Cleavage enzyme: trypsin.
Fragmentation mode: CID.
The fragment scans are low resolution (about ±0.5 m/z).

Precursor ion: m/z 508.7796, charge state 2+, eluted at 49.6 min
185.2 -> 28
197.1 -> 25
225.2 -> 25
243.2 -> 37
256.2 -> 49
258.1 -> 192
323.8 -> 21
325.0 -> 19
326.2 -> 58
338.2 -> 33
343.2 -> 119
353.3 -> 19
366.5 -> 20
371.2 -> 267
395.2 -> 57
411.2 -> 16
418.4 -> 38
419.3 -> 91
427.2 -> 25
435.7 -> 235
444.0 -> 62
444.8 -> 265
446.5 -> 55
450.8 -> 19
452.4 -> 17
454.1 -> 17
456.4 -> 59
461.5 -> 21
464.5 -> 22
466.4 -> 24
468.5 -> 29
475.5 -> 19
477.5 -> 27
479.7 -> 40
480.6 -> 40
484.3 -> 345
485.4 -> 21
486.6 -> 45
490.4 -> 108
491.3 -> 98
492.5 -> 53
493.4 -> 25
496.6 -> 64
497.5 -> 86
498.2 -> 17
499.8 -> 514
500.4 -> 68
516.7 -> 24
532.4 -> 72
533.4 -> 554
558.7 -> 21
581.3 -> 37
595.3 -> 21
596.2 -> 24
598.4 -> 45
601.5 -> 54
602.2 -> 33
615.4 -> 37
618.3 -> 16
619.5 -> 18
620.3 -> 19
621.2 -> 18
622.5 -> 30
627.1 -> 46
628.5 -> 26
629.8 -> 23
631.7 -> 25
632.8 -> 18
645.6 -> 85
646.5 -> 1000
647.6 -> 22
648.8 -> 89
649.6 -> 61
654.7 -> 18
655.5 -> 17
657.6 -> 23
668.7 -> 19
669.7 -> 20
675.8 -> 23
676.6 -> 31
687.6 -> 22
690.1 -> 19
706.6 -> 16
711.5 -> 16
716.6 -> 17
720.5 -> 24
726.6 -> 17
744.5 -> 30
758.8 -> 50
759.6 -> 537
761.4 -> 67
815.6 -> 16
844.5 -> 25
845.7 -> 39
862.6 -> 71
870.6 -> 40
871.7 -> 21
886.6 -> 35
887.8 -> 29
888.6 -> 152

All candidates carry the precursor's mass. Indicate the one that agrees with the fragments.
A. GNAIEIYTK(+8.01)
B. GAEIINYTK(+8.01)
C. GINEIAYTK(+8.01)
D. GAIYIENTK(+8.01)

Answer: B (GAEIINYTK(+8.01)).

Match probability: 0.99
Fragment annotation: 256.2 -> y2; 258.1 -> b3; 343.2 -> a4; 371.2 -> b4; 419.3 -> y3; 444.8 -> y7(2+); 484.3 -> b5; 485.4 -> b5 iso1; 499.8 -> precursor-18(2+); 533.4 -> y4; 598.4 -> b6; 646.5 -> y5; 647.6 -> y5 iso1; 744.5 -> b7-17; 759.6 -> y6; 761.4 -> b7; 844.5 -> b8-18; 870.6 -> y7-18; 871.7 -> y7-18 iso1; 888.6 -> y7